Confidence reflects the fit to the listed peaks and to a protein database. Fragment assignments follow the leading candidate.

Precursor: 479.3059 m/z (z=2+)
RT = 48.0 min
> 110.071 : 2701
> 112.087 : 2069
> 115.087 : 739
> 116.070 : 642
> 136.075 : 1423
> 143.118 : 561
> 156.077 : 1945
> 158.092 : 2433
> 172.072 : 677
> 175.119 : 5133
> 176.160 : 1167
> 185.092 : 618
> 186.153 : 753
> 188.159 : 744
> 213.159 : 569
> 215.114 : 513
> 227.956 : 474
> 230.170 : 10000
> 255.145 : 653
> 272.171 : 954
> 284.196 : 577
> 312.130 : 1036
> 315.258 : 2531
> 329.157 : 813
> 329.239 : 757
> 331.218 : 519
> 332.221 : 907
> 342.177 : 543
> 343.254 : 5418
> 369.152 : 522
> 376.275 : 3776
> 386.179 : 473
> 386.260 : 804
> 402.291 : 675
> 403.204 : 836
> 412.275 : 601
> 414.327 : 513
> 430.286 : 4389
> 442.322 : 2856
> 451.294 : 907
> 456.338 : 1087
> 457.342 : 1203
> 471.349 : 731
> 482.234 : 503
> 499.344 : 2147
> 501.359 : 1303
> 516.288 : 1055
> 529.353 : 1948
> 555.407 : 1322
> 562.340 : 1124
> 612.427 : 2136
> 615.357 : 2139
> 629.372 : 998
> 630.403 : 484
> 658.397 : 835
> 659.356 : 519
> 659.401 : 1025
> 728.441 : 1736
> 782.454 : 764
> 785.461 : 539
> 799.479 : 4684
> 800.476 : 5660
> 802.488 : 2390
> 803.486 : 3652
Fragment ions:
immonium R-NH3: 112.087
y1-NH3: 158.092
y1: 175.119
y2-NH3: 215.114
whole tag: 230.170
a1: 315.258
y3-NH3: 329.157
int(IGNG): 342.177
b1: 343.254
y4-NH3: 386.179
y4: 403.204
a2: 414.327
b2: 442.322
y5: 516.288
b3: 555.407
b4: 612.427
y6: 615.357
First choice: (+229.16)-LVIGNGR
Posterior probability: 0.98
Mods: a TMT 6/10/11-plex tag on the N-terminus; Error: +0.3 ppm; Share of listed intensity explained: 39%; Bond coverage: 5 of 6; Source protein: UDP-glucose:glycoprotein glucosyltransferase (Uggt, Q09332); Residues: 869-875; Observed mass: 956.597 Da

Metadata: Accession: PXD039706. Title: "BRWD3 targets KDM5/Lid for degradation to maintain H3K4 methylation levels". The sample was taken from Drosophila melanogaster. 18-24 h embryos lysed in NP40 buffer; anti-HA magnetic bead IP; methanol/chloroform precipitation, trypsin digestion, TMT10plex labelling, pooled; MudPIT (C18/SCX) nanoLC-MS/MS with data-dependent HCD on Orbitrap. Conditions of this sample: material: embryos; time: 18-24 h after egg laying; extract: anti-HA immunoprecipitation; mixed conditions: BRWD3-HA IP and Oregon-R control IP, 3 replicates each. Digest: trypsin. The mass spectrometer used was Orbitrap Fusion, with HCD as the fragmentation method.